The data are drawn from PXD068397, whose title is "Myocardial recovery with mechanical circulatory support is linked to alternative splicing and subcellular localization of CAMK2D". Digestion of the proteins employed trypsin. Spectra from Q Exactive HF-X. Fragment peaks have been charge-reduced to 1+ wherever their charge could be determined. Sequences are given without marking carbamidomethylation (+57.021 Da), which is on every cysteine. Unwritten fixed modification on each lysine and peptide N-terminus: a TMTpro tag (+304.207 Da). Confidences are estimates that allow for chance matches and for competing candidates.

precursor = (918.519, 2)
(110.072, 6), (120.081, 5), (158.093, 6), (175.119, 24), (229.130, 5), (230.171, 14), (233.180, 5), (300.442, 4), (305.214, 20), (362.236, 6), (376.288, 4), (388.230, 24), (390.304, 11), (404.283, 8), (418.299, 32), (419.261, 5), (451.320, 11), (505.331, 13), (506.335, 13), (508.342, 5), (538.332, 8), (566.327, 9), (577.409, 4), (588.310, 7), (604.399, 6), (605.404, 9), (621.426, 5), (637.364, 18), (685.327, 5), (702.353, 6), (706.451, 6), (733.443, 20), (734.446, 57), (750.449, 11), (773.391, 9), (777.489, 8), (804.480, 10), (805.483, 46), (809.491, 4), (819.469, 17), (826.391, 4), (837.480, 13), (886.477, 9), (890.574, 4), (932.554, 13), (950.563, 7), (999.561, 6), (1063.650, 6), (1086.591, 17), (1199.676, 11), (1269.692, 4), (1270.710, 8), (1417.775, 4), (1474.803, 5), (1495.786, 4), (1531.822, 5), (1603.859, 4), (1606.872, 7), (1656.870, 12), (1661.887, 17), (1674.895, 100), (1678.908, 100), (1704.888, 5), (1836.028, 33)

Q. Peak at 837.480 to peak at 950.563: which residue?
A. A residue mass of 113.084, that of leucine or isoleucine (L/I), matches the observed gap of 113.083.

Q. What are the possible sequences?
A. GGFALSLLANAEAAAR (prob. 99%)

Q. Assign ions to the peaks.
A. {"120.081": "immonium F", "158.093": "y1-NH3", "175.119": "y1", "229.130": "y2-NH3", "305.214": "intact tag", "362.236": "b1", "388.230": "y4", "419.261": "b2", "538.332": "a3", "566.327": "b3", "588.310": "y6", "637.364": "b4", "685.327": "y7-NH3", "702.353": "y7", "750.449": "b5", "773.391": "y8", "819.469": "b6-H2O", "837.480": "b6", "886.477": "y9", "932.554": "b7-H2O", "950.563": "b7", "999.561": "y10", "1063.650": "b8", "1086.591": "y11", "1199.676": "y12", "1270.710": "y13", "1417.775": "y14", "1474.803": "y15", "1836.028": "parent"}

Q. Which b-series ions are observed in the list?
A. b1, b2, b3, b4, b5, b6, b7 and b8.

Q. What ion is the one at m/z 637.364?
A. m/z 637.364 represents b4, namely the first 4 residues (GGFA), charge 1+.

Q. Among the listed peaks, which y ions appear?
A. y1, y4, y6, y7, y8, y9, y10, y11, y12, y13, y14 and y15.

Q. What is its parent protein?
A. Junctophilin-2 (JPH2, Q9BR39), residues 198 to 213.